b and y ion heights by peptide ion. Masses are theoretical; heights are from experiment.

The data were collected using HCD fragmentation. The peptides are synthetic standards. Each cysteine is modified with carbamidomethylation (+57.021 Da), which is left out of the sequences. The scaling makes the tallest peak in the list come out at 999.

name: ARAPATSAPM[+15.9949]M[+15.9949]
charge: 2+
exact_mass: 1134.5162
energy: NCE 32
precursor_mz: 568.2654
data:
  166.053: 180  # y1
  228.146: 30  # b2
  299.183: 40  # b3
  313.089: 160  # y2
  363.698: 10  # b8^2
  410.141: 989  # y3
  412.225: 20  # b9^2
  467.272: 40  # b5
  481.179: 50  # y4
  568.320: 70  # b6
  655.352: 170  # b7
  726.389: 999  # b8
  823.442: 10  # b9
  970.477: 70  # b10

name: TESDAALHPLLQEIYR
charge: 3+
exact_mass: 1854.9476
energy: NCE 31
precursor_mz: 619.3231
data:
  175.119: 110  # y1
  231.098: 450  # b2
  338.182: 40  # y2
  451.266: 40  # y3
  516.298: 120  # y8^2
  580.309: 70  # y4
  584.827: 210  # y9^2
  641.369: 50  # y10^2
  676.888: 60  # y11^2
  708.367: 70  # y5
  712.406: 160  # y12^2
  769.920: 90  # y13^2
  813.436: 769  # y14^2
  821.452: 140  # y6
  877.957: 60  # y15^2
  934.536: 60  # y7
  1031.588: 999  # y8
  1168.647: 200  # y9
  1281.731: 50  # y10

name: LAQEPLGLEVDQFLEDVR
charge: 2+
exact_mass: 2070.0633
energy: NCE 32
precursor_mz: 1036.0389
data:
  175.119: 160  # y1
  185.128: 220  # b2
  274.187: 999  # y2
  313.187: 609  # b3
  389.214: 170  # y3
  442.230: 330  # b4
  518.257: 160  # y4
  539.282: 70  # b5
  631.341: 150  # y5
  652.366: 60  # b6
  709.388: 60  # b7
  778.409: 160  # y6
  815.428: 350  # y14^2
  822.472: 60  # b8
  879.949: 20  # y15^2
  906.468: 350  # y7
  951.515: 20  # b9
  1021.495: 370  # y8
  1050.583: 10  # b10
  1120.563: 330  # y9
  1249.606: 440  # y10
  1362.690: 170  # y11
  1419.711: 470  # y12
  1532.796: 90  # y13
  1629.848: 719  # y14
  1758.891: 60  # y15

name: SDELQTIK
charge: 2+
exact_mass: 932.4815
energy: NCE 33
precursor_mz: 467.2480
data:
  147.113: 400  # y1
  203.066: 999  # b2
  260.197: 210  # y2
  332.109: 330  # b3
  361.245: 450  # y3
  445.193: 40  # b4
  489.303: 290  # y4
  602.387: 450  # y5
  731.430: 490  # y6
  846.457: 150  # y7

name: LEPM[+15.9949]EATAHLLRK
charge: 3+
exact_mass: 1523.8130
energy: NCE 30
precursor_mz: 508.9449
data:
  147.113: 36  # y1
  243.134: 226  # b2
  333.724: 12  # y5^2
  416.298: 48  # y3
  455.285: 24  # y8^2
  519.806: 83  # y9^2
  529.382: 71  # y4
  593.324: 143  # y10^2
  641.850: 999  # y11^2
  666.441: 36  # y5
  706.372: 36  # y12^2
  737.478: 24  # y6
  838.526: 48  # y7
  909.563: 36  # y8
  1038.605: 71  # y9

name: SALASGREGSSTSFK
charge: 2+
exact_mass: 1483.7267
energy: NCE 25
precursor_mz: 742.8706
data:
  147.113: 777  # y1
  159.076: 222  # b2
  272.160: 666  # b3
  294.181: 721  # y2
  343.198: 278  # b4
  381.213: 444  # y3
  430.230: 55  # b5
  482.261: 166  # y4
  569.293: 166  # y5
  571.775: 166  # y11^2
  607.294: 444  # y12^2
  643.352: 111  # b7
  656.325: 111  # y6
  663.836: 999  # y13^2
  699.355: 166  # y14^2
  713.346: 333  # y7
  772.395: 222  # b8
  829.416: 111  # b9
  842.389: 111  # y8
  916.448: 166  # b10
  998.490: 55  # y9
  1003.480: 166  # b11
  1055.512: 166  # y10
  1104.528: 333  # b12
  1142.544: 444  # y11
  1191.560: 666  # b13
  1213.581: 333  # y12
  1326.665: 55  # y13
  1338.628: 721  # b14

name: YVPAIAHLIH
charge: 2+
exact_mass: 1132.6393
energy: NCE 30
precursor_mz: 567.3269
data:
  156.077: 140  # y1
  263.139: 80  # b2
  269.161: 20  # y2
  352.216: 30  # y6^2
  382.245: 20  # y3
  387.735: 50  # y7^2
  436.261: 999  # y8^2
  485.795: 20  # y9^2
  519.304: 40  # y4
  590.341: 70  # y5
  703.425: 90  # y6
  774.462: 50  # y7
  871.515: 240  # y8

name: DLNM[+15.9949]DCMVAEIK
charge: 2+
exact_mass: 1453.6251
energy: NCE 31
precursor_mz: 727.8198
data:
  147.113: 874  # y1
  229.118: 446  # b2
  260.197: 785  # y2
  343.161: 339  # b3
  389.239: 321  # y3
  460.277: 999  # y4
  490.197: 71  # b4
  559.345: 428  # y5
  613.764: 178  # y10^2
  690.385: 357  # y6
  850.416: 589  # y7
  965.443: 803  # y8
  1112.479: 321  # y9
  1226.521: 214  # y10

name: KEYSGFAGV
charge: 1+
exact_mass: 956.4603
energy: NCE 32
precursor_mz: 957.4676
data:
  175.108: 80  # y2
  246.145: 160  # y3
  258.145: 260  # b2
  393.213: 180  # y4
  421.208: 519  # b3
  508.240: 350  # b4
  537.267: 210  # y6
  565.262: 320  # b5
  700.330: 170  # y7
  712.330: 999  # b6
  783.367: 949  # b7
  840.389: 260  # b8

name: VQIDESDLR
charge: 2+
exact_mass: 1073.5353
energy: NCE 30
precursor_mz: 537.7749
data:
  175.119: 30  # y1
  228.134: 599  # b2
  288.203: 240  # y2
  341.218: 50  # b3
  488.241: 30  # y8^2
  490.262: 100  # y4
  619.305: 160  # y5
  734.332: 470  # y6
  847.416: 999  # y7
  975.474: 30  # y8

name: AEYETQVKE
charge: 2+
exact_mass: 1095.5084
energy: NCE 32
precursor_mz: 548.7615
data:
  148.060: 114  # y1
  201.087: 835  # b2
  276.155: 531  # y2
  364.150: 101  # b3
  375.224: 215  # y3
  503.282: 89  # y4
  604.330: 721  # y5
  722.299: 51  # b6
  733.373: 480  # y6
  896.436: 999  # y7
  1025.479: 63  # y8

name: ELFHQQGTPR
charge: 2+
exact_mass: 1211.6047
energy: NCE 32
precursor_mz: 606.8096
data:
  175.119: 220  # y1
  243.134: 200  # b2
  272.172: 190  # y2
  343.683: 20  # y6^2
  373.219: 40  # y3
  390.202: 50  # b3
  412.212: 789  # y7^2
  430.241: 260  # y4
  485.746: 330  # y8^2
  527.261: 110  # b4
  542.288: 90  # y9^2
  558.299: 500  # y5
  655.320: 60  # b5
  686.358: 999  # y6
  783.378: 40  # b6
  823.417: 599  # y7
  941.448: 30  # b8
  970.485: 330  # y8